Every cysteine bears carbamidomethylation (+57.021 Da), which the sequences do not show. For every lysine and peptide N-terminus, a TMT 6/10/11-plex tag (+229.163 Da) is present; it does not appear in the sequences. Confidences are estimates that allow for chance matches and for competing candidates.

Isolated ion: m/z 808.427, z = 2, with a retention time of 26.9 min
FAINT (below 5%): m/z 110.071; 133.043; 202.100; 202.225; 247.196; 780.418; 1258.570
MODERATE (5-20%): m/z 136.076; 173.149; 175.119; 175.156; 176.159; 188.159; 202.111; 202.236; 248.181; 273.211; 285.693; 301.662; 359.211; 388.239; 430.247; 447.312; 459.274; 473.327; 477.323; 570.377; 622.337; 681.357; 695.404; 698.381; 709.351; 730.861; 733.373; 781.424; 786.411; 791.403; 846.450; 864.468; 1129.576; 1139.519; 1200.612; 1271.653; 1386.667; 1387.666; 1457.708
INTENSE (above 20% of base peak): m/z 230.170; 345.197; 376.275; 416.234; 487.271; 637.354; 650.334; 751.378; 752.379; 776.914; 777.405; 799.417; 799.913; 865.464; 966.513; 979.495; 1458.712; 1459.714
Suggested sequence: DAAYTLDCTK
Assignment confidence: confident, 99%
Modified residues: only the fixed ones
Calculated monoisotopic mass: 1614.8329 Da
Backbone bonds with an ion: 9 of 9
Order not shown by the fragments: none
Fragment annotation:
| m/z | ion |
|---|---|
| 230.170 | intact tag |
| 637.354 | y3+ |
| 376.275 | y1+ |
| 345.197 | b1+ |
| 487.271 | b3+ |
| 979.495 | b7+ |
| 650.334 | b4+ |
| 752.379 | y4+ |
| 416.234 | b2+ |
| 799.913 | precursor-NH3++ |
| 865.464 | y5+ |
| 966.513 | y6+ |
| 799.417 | precursor-H2O++ |
| 751.378 | b5+ |
| 1129.576 | y7+ |
| 477.323 | y2+ |
| 388.239 | a2+ |
| 1271.653 | y9+ |
| 1200.612 | y8+ |
| 864.468 | b6+ |
| 459.274 | a3+ |
| 622.337 | a4+ |
| 846.450 | b6-H2O+ |
| 1139.519 | b8+ |
| 136.076 | imm. Y |
| 733.373 | b5-H2O+ |
| 133.043 | imm. C(cam) |

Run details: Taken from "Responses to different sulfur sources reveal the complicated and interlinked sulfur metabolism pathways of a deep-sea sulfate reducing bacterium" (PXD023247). The sample under study is from Oceanidesulfovibrio marinus. Sample conditions: run type: fraction series; strain: CS1; material: cells. The enzyme used for digestion was trypsin. Peptides were fragmented with HCD and the spectra were recorded on Q Exactive Plus.